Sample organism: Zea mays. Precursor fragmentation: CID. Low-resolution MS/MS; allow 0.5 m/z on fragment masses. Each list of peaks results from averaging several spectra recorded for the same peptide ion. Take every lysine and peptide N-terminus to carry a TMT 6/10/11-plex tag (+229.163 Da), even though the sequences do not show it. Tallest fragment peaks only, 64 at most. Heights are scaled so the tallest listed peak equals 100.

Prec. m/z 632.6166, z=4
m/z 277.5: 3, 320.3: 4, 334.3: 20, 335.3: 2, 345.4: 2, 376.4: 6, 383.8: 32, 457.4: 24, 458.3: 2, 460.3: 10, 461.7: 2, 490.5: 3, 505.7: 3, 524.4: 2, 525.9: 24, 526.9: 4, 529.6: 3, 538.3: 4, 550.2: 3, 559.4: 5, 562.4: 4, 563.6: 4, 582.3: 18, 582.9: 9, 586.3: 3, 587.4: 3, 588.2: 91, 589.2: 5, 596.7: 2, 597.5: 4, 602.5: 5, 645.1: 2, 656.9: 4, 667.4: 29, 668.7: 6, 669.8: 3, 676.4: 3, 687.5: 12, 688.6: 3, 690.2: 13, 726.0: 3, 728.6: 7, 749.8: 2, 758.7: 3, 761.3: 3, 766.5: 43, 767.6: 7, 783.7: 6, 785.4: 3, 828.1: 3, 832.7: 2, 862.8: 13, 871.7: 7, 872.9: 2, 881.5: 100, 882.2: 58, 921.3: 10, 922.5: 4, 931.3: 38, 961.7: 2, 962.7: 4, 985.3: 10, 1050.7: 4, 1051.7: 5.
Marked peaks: 345.4 (y3) | 460.3 (y4) | 559.4 (y5) | 687.5 (y6) | 726.0 (y13++) | 881.5 (y16++) | 588.2 (y16+++) | 931.3 (y17++) | 457.4 (b2) | 667.4 (b4) | 334.3 (b4++) | 766.5 (b5) | 383.8 (b5++) | 962.7 (b7) | 828.1 (b13++) | 871.7 (b14++) | 921.3 (b15++) | 985.3 (b16++) | 862.8 (b14-H2O++) | 458.3 (b2 iso1) | 688.6 (y6 iso1) | 767.6 (b5 iso1)
Call: INPLVPVDLVIDHSVQVDVAR [99%]
Mods: only the fixed ones
Chemical formula: C111[13C]4H192N29[15N]O33
Calculated mass: 2526.4373 Da
Share of listed intensity explained: 65%
Backbone bonds with an ion: 11 of 20
Order not fixed by the main ion series: I1-N2, P3-L4, P6-V7, L9-H13, V19-R21